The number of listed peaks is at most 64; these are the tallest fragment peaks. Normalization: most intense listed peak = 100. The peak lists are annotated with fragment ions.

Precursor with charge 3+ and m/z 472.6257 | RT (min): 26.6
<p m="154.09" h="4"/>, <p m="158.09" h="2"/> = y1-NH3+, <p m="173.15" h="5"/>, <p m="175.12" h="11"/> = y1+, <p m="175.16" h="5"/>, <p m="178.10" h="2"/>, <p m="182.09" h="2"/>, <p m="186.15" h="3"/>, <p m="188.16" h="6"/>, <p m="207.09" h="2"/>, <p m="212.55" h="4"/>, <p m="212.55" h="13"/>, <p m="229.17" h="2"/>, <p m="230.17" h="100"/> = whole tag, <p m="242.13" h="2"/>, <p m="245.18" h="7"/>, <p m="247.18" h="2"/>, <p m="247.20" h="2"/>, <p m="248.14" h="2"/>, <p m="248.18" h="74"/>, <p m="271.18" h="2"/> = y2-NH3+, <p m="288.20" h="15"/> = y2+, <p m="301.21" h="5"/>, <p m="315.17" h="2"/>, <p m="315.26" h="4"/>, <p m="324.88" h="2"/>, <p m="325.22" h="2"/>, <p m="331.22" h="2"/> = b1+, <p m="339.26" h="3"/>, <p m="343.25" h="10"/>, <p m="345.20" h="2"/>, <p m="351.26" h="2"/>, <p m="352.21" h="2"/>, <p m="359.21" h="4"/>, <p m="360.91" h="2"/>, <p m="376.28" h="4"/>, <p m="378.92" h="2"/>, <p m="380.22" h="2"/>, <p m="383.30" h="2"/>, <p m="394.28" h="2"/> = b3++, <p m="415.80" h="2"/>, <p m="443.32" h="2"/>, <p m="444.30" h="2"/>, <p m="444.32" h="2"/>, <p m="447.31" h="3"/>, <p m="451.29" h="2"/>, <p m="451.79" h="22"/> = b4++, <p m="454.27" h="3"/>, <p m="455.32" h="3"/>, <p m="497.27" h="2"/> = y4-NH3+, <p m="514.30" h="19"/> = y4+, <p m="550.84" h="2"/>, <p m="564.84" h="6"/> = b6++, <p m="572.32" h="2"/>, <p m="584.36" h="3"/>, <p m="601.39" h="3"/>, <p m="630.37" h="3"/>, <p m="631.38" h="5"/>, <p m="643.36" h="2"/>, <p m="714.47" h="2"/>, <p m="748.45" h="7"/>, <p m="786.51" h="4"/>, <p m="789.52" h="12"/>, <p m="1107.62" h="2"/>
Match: (tmt)-TVK(tmt)DPELR
Probability correct: 0.99
Theoretical neutral mass: 1414.8550 Da | Matched intensity: 42% | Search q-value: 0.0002 | Residues whose order the peaks leave open: V2-K3, P5-E6

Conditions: The sample originates from Synechococcus elongatus PCC 7942 = FACHB-805. Sample conditions: strain: PCC 7942; method: TMT labelling, nanoLC-MS/MS Q Exactive HF-X, HCD DDA; mixed conditions: uninduced, 2 h induced, 4 h induced degron system (3 replicates each). Protein cleavage by trypsin.